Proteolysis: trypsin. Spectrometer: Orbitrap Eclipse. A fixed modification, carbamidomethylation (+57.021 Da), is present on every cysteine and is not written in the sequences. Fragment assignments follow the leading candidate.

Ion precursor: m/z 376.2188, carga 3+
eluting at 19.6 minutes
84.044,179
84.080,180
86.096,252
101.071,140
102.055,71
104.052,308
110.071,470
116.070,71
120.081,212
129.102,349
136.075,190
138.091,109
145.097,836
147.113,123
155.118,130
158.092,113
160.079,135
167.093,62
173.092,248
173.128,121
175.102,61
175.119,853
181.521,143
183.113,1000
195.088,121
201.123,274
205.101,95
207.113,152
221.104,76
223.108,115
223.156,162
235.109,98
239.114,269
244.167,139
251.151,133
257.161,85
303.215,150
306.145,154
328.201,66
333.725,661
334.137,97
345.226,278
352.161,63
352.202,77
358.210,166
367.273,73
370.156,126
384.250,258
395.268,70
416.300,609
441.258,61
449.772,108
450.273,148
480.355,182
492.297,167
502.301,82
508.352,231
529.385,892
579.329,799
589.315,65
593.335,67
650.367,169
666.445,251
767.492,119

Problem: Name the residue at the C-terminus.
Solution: Residue: arginine (R).

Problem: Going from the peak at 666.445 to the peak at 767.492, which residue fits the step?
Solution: Gap: 101.047 | Match: threonine (T) | Residue mass: 101.048

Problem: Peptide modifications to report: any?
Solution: The answer is no.

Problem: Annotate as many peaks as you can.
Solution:
imm. E-H2O 84.04
imm. K-NH3 84.08
imm. L/I 86.10
a1 102.06
imm. M 104.05
imm. H 110.07
y1-NH3 158.09
y1 175.12
a2 201.12
y2 303.22
y5++ 333.73
internal THI 352.20
internal MTH 370.16
y6++ 384.25
y3 416.30
y7-NH3++ 441.26
y7++ 449.77
y4 529.39
y5 666.45
y6 767.49

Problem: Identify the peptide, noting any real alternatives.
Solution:
* EVMTHILKR (very high)

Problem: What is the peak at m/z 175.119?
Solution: At m/z 175.119: y1, corresponding to the last residue (R), charge 1+.

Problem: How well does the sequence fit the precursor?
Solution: Error in ppm: +1.5 (calculated m/z 376.2182).